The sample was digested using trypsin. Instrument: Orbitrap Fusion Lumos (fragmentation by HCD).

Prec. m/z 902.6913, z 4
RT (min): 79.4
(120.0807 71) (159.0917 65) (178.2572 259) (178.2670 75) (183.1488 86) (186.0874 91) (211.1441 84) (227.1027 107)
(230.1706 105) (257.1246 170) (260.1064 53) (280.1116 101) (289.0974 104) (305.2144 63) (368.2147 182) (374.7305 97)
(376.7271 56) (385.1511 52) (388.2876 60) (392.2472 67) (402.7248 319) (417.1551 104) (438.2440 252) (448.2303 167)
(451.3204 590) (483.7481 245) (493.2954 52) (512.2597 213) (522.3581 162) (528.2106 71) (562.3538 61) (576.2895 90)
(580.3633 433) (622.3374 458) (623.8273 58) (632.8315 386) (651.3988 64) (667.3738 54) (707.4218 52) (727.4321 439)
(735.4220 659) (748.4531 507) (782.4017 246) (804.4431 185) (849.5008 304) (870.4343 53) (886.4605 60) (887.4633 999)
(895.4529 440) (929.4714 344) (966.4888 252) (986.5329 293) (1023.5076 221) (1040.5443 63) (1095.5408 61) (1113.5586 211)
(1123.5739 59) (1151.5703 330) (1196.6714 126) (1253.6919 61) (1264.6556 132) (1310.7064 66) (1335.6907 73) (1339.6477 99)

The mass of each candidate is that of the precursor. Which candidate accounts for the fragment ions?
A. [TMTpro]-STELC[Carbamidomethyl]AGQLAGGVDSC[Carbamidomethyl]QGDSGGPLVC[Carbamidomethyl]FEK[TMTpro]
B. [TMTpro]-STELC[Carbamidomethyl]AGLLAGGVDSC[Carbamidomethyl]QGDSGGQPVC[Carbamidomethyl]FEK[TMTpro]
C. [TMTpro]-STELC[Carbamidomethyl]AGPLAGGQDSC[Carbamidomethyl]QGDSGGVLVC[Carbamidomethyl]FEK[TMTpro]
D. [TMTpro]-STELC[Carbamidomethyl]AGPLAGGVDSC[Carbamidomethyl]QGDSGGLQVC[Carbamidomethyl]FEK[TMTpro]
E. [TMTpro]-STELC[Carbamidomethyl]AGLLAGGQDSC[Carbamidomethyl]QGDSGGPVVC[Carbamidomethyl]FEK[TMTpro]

Option: A; peptide: [TMTpro]-STELC[Carbamidomethyl]AGQLAGGVDSC[Carbamidomethyl]QGDSGGPLVC[Carbamidomethyl]FEK[TMTpro]. A count of matched b and y ions gives 18 for A, 12 for B, 12 for C, 12 for D and 12 for E.

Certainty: very high
Fragment assignments: 451.3204 y1, 580.3633 y2, 727.4321 y3, 887.4633 y4, 986.5329 y5, 1196.6714 y7, 1253.6919 y8, 1310.7064 y9, 392.2472 b1, 493.2954 b2, 622.3374 b3, 735.4220 b4, 895.4529 b5, 966.4888 b6, 1023.5076 b7, 1151.5703 b8, 1264.6556 b9, 1335.6907 b10, 562.3538 y2-18, 870.4343 y4-17, 1123.5739 a8, 183.1488 int. PL-28, 186.0874 int. GQ, 211.1441 int. PL, 257.1246 int. AGQ, 260.1064 int. VC[Carbamidomethyl], 289.0974 int. C[Carbamidomethyl]Q, 417.1551 int. C[Carbamidomethyl]AGQ, 120.0807 immonium F, 305.2144 whole tag